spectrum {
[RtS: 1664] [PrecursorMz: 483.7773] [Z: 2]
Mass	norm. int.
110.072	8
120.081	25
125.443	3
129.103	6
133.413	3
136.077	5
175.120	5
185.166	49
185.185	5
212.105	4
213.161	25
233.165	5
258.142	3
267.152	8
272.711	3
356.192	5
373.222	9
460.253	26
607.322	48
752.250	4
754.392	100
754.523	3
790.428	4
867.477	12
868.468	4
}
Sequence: VLFFSPTR, 99%
Modified residues: none
Formula: C47H71N11O11
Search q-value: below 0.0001
Protein's organism: Acididesulfobacillus acetoxydans
Observed mass: 965.540 Da
Marked peaks: 175.120 is y1, 373.222 is y3, 460.253 is y4, 607.322 is y5, 754.392 is y6, 867.477 is y7, 213.161 is b2, 356.192 is y3-NH3, 185.166 is a2, 120.081 is Imm-F

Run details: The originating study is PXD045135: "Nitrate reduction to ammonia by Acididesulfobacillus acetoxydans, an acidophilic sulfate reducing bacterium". The origin of the sample is Acididesulfobacillus acetoxydans. The protease here was trypsin. Measured on Orbitrap Exploris 480 (HCD).